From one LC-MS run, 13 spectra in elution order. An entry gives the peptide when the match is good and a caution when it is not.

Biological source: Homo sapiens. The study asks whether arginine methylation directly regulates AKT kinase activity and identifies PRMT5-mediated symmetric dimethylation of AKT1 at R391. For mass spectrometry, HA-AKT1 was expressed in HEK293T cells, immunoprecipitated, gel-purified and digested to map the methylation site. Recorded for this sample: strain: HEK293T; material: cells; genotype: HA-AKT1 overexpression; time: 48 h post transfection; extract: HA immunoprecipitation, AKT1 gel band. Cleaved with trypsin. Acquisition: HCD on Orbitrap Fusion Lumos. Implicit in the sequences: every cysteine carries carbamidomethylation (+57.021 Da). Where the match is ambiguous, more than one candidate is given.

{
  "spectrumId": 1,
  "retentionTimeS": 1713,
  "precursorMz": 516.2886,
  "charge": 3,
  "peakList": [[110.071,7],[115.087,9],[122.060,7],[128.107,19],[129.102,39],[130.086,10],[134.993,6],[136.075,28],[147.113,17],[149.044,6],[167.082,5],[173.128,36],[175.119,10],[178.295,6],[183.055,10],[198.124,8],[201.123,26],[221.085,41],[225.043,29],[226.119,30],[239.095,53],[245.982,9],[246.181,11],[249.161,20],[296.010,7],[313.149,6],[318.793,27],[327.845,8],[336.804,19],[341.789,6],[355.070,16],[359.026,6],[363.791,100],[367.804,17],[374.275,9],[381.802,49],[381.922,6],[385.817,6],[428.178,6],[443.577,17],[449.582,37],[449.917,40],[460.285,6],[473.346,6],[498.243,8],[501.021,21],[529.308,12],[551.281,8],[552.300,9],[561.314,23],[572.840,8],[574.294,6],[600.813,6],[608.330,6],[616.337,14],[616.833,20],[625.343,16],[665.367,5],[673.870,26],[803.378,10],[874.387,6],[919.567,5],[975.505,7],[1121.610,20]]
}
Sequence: VTPQSDGSSSKVKVK
P(correct): 0.99
Alternative assignments: none found
Error: +5.0 ppm
Peak labels: 147.113 is y1, 246.181 is y2, 374.275 is y3, 473.346 is y4, 919.567 is y9, 460.285 is y9++, 1121.610 is y11, 561.314 is y11++, 625.343 is y12++, 673.870 is y13++, 449.582 is y13+++, 201.123 is b2, 129.102 is y1-H2O, 130.086 is y1-NH3, 552.300 is y11-H2O++, 616.337 is y12-H2O++, 616.833 is y12-NH3++, 665.367 is y13-NH3++, 173.128 is a2, 313.149 is PQS internal, 428.178 is PQSD internal, 449.917 is y13+++ isotope

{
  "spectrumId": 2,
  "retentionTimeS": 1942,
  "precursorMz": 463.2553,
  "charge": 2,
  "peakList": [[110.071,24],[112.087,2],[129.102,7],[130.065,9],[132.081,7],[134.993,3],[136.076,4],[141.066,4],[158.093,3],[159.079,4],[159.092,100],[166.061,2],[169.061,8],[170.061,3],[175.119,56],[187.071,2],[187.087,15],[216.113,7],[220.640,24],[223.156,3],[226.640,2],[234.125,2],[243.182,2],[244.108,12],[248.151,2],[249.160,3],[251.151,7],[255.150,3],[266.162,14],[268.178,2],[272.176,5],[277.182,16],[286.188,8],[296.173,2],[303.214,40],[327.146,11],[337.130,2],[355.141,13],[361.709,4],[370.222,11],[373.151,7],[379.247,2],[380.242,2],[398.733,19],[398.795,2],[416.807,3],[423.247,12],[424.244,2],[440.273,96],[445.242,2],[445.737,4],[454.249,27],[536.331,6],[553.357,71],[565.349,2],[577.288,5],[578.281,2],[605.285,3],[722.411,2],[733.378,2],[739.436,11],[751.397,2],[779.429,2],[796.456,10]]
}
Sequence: EGWLHKR
P(correct): 0.99
Alternative assignments: none found
Error: +3.3 ppm
Peak labels: 175.119 is y1, 303.214 is y2, 440.273 is y3, 553.357 is y4, 277.182 is y4++, 739.436 is y5, 370.222 is y5++, 796.456 is y6, 398.733 is y6++, 187.071 is b2, 373.151 is b3, 751.397 is b6, 158.093 is y1-NH3, 286.188 is y2-NH3, 423.247 is y3-NH3, 536.331 is y4-NH3, 722.411 is y5-NH3, 361.709 is y5-NH3++, 779.429 is y6-NH3, 169.061 is b2-H2O, 355.141 is b3-H2O, 605.285 is b5-H2O, 733.378 is b6-H2O, 159.079 is a2, 454.249 is precursor-H2O++, 216.113 is GW-CO internal, 223.156 is LH-CO internal, 244.108 is GW internal, 251.151 is LH internal, 266.162 is HK internal, 379.247 is LHK internal, 110.071 is imm. H, 112.087 is imm. R-NH3, 159.092 is imm. W

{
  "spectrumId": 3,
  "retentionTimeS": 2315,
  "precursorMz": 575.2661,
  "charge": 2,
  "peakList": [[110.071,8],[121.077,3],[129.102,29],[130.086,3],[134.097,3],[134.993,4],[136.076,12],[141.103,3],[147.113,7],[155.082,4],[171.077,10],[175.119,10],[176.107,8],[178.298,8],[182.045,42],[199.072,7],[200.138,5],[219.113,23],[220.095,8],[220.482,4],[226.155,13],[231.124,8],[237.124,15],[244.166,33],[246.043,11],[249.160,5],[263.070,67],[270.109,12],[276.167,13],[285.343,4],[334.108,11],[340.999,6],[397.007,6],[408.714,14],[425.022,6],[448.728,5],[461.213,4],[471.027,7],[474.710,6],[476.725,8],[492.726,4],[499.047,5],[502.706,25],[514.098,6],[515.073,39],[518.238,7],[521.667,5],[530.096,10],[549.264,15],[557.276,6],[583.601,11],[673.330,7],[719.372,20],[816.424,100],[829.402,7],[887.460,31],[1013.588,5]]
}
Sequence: DM[+15.9949]APGLGSETR
P(correct): 0.99
Alternative assignments: none found
Error: +3.9 ppm
Peak labels: 175.119 is y1, 276.167 is y2, 549.264 is y5, 719.372 is y7, 816.424 is y8, 408.714 is y8++, 887.460 is y9, 263.070 is b2, 334.108 is b3, 199.072 is b2-CH4SO, 270.109 is b3-CH4SO

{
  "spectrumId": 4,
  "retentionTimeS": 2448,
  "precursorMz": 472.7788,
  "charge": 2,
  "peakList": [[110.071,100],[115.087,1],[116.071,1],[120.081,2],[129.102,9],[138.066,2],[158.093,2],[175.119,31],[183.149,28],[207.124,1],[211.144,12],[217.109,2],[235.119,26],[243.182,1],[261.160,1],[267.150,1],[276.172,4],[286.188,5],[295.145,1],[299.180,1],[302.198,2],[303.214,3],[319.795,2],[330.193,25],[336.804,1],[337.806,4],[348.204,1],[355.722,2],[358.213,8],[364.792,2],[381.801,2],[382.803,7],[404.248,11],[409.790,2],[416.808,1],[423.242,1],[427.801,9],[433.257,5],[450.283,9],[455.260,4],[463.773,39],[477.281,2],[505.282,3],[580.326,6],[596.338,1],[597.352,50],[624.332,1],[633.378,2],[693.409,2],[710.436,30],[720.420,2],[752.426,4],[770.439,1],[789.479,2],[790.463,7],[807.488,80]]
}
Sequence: HPIFFKR
P(correct): 0.99
Alternative assignments: none found
Error: +4.1 ppm
Peak labels: 175.119 is y1, 303.214 is y2, 450.283 is y3, 597.352 is y4, 299.180 is y4++, 710.436 is y5, 355.722 is y5++, 807.488 is y6, 404.248 is y6++, 235.119 is b2, 348.204 is b3, 770.439 is b6, 158.093 is y1-NH3, 286.188 is y2-NH3, 433.257 is y3-NH3, 580.326 is y4-NH3, 693.409 is y5-NH3, 790.463 is y6-NH3, 217.109 is b2-H2O, 330.193 is b3-H2O, 624.332 is b5-H2O, 752.426 is b6-H2O, 207.124 is a2, 463.773 is precursor-H2O++, 183.149 is PI-CO internal, 211.144 is PI internal, 261.160 is IF internal, 267.150 is FF-CO internal, 276.172 is FK internal, 295.145 is FF internal, 358.213 is PIF internal, 423.242 is FFK internal, 505.282 is PIFF internal, 633.378 is PIFFK internal, 110.071 is imm. H, 120.081 is imm. F

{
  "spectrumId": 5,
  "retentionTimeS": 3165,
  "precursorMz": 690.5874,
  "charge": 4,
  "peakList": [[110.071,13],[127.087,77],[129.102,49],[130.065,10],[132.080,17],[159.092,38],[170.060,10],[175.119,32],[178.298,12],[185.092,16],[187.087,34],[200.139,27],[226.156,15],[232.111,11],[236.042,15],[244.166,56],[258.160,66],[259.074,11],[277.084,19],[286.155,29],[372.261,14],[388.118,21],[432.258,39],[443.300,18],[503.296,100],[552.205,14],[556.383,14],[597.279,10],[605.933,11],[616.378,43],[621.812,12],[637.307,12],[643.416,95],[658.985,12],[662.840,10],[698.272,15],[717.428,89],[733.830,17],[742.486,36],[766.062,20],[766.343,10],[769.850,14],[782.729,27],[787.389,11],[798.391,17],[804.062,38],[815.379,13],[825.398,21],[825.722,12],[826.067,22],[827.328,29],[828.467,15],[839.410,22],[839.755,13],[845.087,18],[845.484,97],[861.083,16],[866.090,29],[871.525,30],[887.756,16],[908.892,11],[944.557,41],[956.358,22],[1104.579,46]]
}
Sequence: VWDM[+15.9949]TTHRAKEM[+15.9949]HCVQTIASVAR
P(correct): 0.90
Alternative assignments: none found
Error: +3.7 ppm
Peak labels: 175.119 is y1, 432.258 is y4, 503.296 is y5, 616.378 is y6, 717.428 is y7, 845.484 is y8, 944.557 is y9, 1104.579 is y10, 825.398 is y21+++, 286.155 is b2, 621.812 is b10++, 605.933 is b14+++, 828.467 is y8-NH3, 258.160 is a2, 110.071 is imm. H, 159.092 is imm. W

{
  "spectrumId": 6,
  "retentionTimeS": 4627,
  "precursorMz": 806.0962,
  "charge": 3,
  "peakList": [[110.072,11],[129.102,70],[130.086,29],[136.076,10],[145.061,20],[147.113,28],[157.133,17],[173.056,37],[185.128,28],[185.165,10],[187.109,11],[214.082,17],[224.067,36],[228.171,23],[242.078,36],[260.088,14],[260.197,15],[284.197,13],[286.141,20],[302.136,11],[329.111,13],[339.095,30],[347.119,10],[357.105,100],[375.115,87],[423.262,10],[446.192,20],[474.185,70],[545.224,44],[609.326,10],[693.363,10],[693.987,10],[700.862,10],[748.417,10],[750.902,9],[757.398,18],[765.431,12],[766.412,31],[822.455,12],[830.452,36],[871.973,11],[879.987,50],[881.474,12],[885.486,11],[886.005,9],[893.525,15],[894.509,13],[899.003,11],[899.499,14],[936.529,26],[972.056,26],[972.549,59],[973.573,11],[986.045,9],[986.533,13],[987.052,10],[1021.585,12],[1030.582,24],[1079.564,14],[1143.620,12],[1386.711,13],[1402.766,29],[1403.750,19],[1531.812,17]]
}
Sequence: MNEVSVIKEGWLHKRGEYIK
P(correct): 0.90
Alternative assignments: none found
Error: -2.7 ppm
Peak labels: 147.113 is y1, 260.197 is y2, 423.262 is y3, 609.326 is y5, 765.431 is y6, 893.525 is y7, 1030.582 is y8, 822.455 is y13++, 972.056 is y16++, 1021.585 is y17++, 1386.711 is b12, 129.102 is y1-H2O, 130.086 is y1-NH3, 110.072 is imm. H, 136.076 is imm. Y, 972.549 is y16++ isotope

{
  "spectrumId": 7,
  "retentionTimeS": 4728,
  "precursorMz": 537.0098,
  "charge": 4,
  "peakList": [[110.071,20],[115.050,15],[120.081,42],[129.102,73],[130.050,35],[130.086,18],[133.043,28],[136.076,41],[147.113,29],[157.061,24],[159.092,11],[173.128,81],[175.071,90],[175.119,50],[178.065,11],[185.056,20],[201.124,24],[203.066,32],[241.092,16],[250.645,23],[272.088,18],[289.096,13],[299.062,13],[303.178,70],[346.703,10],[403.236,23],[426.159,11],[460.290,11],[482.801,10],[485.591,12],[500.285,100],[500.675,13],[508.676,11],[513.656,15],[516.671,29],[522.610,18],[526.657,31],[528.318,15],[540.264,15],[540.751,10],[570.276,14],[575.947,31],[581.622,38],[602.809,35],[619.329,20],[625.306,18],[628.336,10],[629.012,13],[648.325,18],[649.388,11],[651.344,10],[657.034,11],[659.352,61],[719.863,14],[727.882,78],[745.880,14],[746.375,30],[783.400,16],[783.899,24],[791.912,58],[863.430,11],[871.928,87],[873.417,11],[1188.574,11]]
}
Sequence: DSSLCQHLFRDASQPVER
P(correct): 0.99
Alternative assignments: none found
Error: +1.5 ppm
Peak labels: 175.119 is y1, 403.236 is y3, 500.285 is y4, 250.645 is y4++, 628.336 is y5, 602.809 is y10++, 659.352 is y11++, 727.882 is y12++, 485.591 is y12+++, 791.912 is y13++, 871.928 is y14++, 581.622 is y14+++, 648.325 is y16+++, 203.066 is b2, 783.400 is y13-NH3++, 185.056 is b2-H2O, 272.088 is b3-H2O, 175.071 is a2, 173.128 is SL-CO internal, 201.124 is SL internal, 289.096 is CQ internal, 426.159 is CQH internal, 110.071 is imm. H, 120.081 is imm. F, 133.043 is imm. C(cam), 783.899 is y13-NH3++ isotope

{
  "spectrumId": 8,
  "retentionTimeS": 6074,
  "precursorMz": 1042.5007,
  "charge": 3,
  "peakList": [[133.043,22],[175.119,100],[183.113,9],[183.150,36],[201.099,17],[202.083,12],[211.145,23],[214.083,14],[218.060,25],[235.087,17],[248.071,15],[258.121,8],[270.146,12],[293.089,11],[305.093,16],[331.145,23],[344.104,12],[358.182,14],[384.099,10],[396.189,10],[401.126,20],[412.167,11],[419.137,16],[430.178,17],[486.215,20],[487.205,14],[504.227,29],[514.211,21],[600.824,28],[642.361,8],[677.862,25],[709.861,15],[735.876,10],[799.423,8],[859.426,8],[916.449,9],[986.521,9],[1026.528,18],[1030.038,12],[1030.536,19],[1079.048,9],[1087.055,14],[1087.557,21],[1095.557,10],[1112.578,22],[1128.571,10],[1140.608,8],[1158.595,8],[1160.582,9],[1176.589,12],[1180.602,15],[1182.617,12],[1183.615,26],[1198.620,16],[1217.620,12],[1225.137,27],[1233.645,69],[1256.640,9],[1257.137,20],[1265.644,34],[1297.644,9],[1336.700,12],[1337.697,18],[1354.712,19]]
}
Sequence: GGSCGLPLM[+15.9949]NSFNLKDM[+15.9949]APGLGSETRLDR
P(correct): 0.60
Alternative assignments: none found
Peak labels: 175.119 is y1, 600.824 is y11++, 709.861 is y13++, 1297.644 is y23++, 202.083 is b3, 419.137 is b5, 859.426 is y7-NH3, 916.449 is y8-NH3, 1182.617 is y11-H2O, 1183.615 is y11-NH3, 1354.712 is y13-CH4SO, 677.862 is y13-CH4SO++, 1265.644 is y23-CH4SO++, 344.104 is b4-H2O, 401.126 is b5-H2O, 514.211 is b6-H2O, 305.093 is GSC internal, 331.145 is CGL internal, 358.182 is PLM[+15.9949] internal, 133.043 is imm. C(cam)

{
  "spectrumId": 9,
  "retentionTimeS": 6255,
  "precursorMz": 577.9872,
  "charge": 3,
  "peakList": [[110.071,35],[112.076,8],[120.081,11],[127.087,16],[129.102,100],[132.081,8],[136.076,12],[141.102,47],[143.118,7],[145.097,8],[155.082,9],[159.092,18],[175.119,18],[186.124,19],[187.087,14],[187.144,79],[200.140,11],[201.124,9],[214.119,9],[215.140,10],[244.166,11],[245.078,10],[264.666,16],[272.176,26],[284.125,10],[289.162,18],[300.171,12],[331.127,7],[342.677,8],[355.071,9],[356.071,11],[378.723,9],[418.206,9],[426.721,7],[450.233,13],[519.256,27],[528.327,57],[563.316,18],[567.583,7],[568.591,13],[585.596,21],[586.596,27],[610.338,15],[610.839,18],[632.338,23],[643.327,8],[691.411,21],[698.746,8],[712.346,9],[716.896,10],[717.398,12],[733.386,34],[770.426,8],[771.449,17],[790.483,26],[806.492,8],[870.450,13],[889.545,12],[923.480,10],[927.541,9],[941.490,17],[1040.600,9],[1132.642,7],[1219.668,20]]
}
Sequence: LWNVSNEVVKLSTSR
P(correct): 0.99
Alternative assignments: none found
Error: +4.8 ppm
Peak labels: 175.119 is y1, 450.233 is y4, 563.316 is y5, 691.411 is y6, 790.483 is y7, 889.545 is y8, 1132.642 is y10, 1219.668 is y11, 610.338 is y11++, 716.896 is y13++, 300.171 is b2, 770.426 is b14-H2O++, 272.176 is a2, 331.127 is SNE internal, 159.092 is imm. W, 610.839 is y11++ isotope, 717.398 is y13++ isotope

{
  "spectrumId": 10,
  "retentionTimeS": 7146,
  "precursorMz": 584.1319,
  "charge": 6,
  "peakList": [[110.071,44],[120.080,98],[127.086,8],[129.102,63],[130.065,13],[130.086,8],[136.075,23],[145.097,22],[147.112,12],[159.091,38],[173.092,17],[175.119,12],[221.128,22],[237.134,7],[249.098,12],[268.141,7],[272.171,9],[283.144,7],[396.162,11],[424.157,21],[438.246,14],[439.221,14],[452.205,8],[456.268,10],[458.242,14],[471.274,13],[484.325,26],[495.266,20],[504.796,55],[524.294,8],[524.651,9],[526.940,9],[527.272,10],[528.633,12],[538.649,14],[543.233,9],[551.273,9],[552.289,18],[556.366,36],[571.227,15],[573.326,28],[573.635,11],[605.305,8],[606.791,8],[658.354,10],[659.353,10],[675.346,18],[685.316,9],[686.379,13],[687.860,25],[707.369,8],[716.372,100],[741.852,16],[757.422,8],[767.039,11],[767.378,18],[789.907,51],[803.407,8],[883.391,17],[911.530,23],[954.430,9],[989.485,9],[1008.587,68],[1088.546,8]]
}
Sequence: [-17.0265]-QRLGGGSEDAKEIMQHRFFAGIVWQHVYEK
P(correct): 0.90
Alternative assignments: none found
Error: +6.3 ppm
Peak labels: 147.112 is y1, 439.221 is y3, 675.346 is y5, 803.407 is y6, 989.485 is y7, 1088.546 is y8, 268.141 is b2, 438.246 is b4, 495.266 is b5, 552.289 is b6, 883.391 is b9, 954.430 is b10, 767.039 is b21+++, 129.102 is y1-H2O, 130.086 is y1-NH3, 524.294 is a6, 452.205 is WQH internal, 551.273 is VWQH internal, 110.071 is imm. H, 120.080 is imm. F, 136.075 is imm. Y, 159.091 is imm. W, 767.378 is b21+++ isotope

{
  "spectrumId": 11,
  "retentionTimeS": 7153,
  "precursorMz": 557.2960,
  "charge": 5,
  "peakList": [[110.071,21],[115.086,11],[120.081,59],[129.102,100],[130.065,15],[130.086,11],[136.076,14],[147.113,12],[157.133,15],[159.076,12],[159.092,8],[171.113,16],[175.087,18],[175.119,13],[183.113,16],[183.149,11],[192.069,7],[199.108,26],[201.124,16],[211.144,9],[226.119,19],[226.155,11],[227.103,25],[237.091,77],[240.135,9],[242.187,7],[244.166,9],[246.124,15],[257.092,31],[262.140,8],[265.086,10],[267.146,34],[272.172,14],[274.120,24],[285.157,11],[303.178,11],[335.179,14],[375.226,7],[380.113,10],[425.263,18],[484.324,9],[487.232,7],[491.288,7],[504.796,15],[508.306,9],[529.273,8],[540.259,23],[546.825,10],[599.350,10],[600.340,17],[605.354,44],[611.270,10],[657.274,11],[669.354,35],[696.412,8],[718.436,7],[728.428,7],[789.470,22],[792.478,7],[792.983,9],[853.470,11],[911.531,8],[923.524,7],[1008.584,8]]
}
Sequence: TPEVDDEALEKFDKALKALPM[+15.9949]HIR
P(correct): 0.90
Alternative assignments: none found
Error: +2.3 ppm
Peak labels: 175.119 is y1, 425.263 is y3, 669.354 is y5, 335.179 is y5++, 853.470 is y7, 491.288 is y8++, 199.108 is b2, 657.274 is b6, 605.354 is y5-CH4SO, 303.178 is y5-CH4SO++, 718.436 is y6-CH4SO, 789.470 is y7-CH4SO, 171.113 is a2, 110.071 is imm. H, 120.081 is imm. F

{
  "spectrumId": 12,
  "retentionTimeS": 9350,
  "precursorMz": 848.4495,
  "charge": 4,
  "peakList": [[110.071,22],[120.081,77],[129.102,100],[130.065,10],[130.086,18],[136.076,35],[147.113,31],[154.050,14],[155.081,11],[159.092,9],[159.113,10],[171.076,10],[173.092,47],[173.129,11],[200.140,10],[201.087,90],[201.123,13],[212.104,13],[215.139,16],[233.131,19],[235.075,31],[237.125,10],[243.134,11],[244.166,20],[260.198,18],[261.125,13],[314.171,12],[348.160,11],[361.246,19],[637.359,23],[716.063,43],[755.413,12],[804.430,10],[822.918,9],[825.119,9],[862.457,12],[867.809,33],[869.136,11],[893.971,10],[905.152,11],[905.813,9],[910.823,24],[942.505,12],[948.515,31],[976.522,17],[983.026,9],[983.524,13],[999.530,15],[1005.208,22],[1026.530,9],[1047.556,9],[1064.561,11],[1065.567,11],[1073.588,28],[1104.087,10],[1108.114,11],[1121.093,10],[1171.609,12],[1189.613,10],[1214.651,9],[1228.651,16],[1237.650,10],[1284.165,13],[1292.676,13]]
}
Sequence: AEISM[+15.9949]LEGAVLDIRYGVSRIAYSKDFETLK
P(correct): 0.90
Alternative assignments: none found
Error: +4.4 ppm
Peak labels: 147.113 is y1, 260.198 is y2, 361.246 is y3, 637.359 is y5, 1073.588 is y18++, 716.063 is y18+++, 825.119 is y21+++, 867.809 is y23+++, 910.823 is y24+++, 948.515 is y25+++, 1026.530 is y27+++, 201.087 is b2, 314.171 is b3, 129.102 is y1-H2O, 130.086 is y1-NH3, 173.092 is a2, 173.129 is IS-CO internal, 201.123 is IS internal, 215.139 is TL internal, 233.131 is M[+15.9949]L-CO internal, 235.075 is SM[+15.9949] internal, 243.134 is EI internal, 261.125 is M[+15.9949]L internal, 348.160 is ISM[+15.9949] internal, 120.081 is imm. F, 136.076 is imm. Y

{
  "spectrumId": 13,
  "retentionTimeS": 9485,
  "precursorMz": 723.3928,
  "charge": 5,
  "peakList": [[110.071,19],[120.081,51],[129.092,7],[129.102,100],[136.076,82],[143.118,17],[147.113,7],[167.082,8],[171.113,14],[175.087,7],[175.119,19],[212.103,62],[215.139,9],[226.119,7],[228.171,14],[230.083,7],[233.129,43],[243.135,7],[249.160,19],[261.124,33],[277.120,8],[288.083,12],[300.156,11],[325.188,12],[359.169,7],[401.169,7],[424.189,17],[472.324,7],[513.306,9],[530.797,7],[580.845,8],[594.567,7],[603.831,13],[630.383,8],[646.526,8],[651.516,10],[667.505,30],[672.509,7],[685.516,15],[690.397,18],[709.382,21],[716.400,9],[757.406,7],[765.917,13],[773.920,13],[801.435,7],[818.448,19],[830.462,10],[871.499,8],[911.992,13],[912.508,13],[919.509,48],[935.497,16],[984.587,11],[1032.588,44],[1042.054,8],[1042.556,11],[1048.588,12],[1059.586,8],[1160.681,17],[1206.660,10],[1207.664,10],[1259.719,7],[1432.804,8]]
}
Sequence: NKKFELGLEFPNLPYYIDGDVKLTQSMAIIR
P(correct): 0.98
Alternative assignments: none found
Error: +5.9 ppm
Peak labels: 175.119 is y1, 472.324 is y4, 690.397 is y6, 818.448 is y7, 919.509 is y8, 1032.588 is y9, 1160.681 is y10, 580.845 is y10++, 630.383 is y11++, 716.400 is y13++, 773.920 is y14++, 830.462 is y15++, 911.992 is y16++, 1042.054 is y18++, 1059.586 is b9, 1206.660 is b10, 603.831 is b10++, 709.382 is b12++, 765.917 is b13++, 801.435 is y7-NH3, 226.119 is b2-NH3, 1042.556 is b9-NH3, 757.406 is b13-NH3++, 143.118 is LG-CO internal, 171.113 is LG internal, 212.103 is PN internal, 215.139 is LT internal, 228.171 is VK internal, 233.129 is PY-CO internal, 243.135 is EL internal, 261.124 is PY internal, 277.120 is FE internal, 288.083 is DGD internal, 300.156 is ELG internal, 325.188 is PNL internal, 359.169 is FPN internal, 401.169 is IDGD internal, 424.189 is PYY internal, 120.081 is imm. F, 136.076 is imm. Y, 1207.664 is b10 isotope